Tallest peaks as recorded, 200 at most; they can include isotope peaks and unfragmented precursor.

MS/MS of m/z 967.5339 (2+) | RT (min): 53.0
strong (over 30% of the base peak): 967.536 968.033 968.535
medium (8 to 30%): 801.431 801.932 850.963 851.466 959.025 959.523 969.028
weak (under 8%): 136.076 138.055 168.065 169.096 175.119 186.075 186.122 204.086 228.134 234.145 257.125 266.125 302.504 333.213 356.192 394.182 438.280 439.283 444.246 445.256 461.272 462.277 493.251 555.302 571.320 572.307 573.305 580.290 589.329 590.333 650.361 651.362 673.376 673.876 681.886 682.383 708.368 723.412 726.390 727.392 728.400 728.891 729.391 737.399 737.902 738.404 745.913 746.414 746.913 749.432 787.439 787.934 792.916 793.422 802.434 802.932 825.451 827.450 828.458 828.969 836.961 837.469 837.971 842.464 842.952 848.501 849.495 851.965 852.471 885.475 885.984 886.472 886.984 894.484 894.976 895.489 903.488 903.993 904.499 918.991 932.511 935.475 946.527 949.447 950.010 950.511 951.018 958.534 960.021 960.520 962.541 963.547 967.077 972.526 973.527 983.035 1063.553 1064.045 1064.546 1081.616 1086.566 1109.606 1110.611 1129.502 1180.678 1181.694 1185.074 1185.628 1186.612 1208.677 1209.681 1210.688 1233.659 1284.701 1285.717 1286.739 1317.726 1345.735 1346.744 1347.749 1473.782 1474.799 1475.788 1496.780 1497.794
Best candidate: APIRPDVVNFVHQQVSK, probability 0.99
Modifications: none | Calculated monoisotopic mass: 1933.0534 Da | Intensity explained: 88% | Cleavages seen: 13 of 16 | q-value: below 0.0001 | Source protein: Large ribosomal subunit protein uL4 C-terminal domain-containing protein (100114585, A0A7M7G9F4) | Order not shown by the fragments: A1-P2, I3-R4, P5-D6
Annotated peaks: 968.033 = precursor^2 iso1, 967.536 = precursor^2, 968.535 = precursor^2 iso2, 969.028 = precursor^2 iso3, 959.025 = precursor-NH3^2, 801.431 = b14^2, 959.523 = precursor-NH3^2 iso1, 801.932 = b14^2 iso1, 850.963 = b15^2, 851.466 = b15^2 iso1, 1208.677 = b11, 650.361 = b6, 726.390 = y6, 958.534 = precursor-H2O^2, 1209.681 = b11 iso1, 1345.735 = b12, 737.399 = b13^2, 960.021 = precursor-NH3^2 iso2, 589.329 = y5, 851.965 = b15^2 iso2, 802.434 = b14^2 iso2, 737.902 = b13^2 iso1, 1346.744 = b12 iso1, 461.272 = y4, 673.376 = b12^2, 1109.606 = b10, 1284.701 = y11, 438.280 = b4, 1473.782 = b13, 1180.678 = a11, 894.484 = b16^2, 885.984 = b16-H2O^2 iso1, 651.362 = b6 iso1, 1496.780 = y13, 1497.794 = y13 iso1, 572.307 = y5-NH3, 885.475 = b16-H2O^2, 738.404 = b13^2 iso2, 727.392 = y6 iso1, 1210.688 = b11 iso2, 848.501 = b8, 673.876 = b12^2 iso1, 825.451 = y7, 960.520 = precursor-NH3^2 iso3, 493.251 = int VHQQ, 1086.566 = y9, 571.320 = y5-H2O, 962.541 = b9, 394.182 = int HQQ, 1110.611 = b10 iso1, 1347.749 = b12 iso2, 802.932 = b14^2 iso3, 749.432 = b7, 444.246 = y4-NH3, 590.333 = y5 iso1, 852.471 = b15^2 iso3, 792.916 = b14-NH3^2, 333.213 = y3, 1081.616 = a10, 793.422 = b14-NH3^2 iso1, 708.368 = y6-H2O, 266.125 = int HQ, 728.891 = b13-NH3^2, 973.527 = y8 iso1, 972.526 = y8, 1185.628 = y10, 234.145 = y2, 169.096 = b2, 963.547 = b9 iso1, 729.391 = b13-NH3^2 iso1, 228.134 = int QV, 356.192 = int QQV, 257.125 = int QQ, 573.305 = y5-NH3 iso1, 462.277 = y4 iso1, 439.283 = b4 iso1, 728.400 = y6 iso2, 555.302 = b10^2

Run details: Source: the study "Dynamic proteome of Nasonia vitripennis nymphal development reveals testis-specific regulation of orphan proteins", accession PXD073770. Organism(s): Nasonia vitripennis. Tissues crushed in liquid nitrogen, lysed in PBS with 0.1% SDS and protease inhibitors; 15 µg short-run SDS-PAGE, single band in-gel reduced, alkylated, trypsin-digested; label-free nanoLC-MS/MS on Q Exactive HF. Peptides were produced with trypsin as the protease. Instrument for these spectra: Q Exactive HF.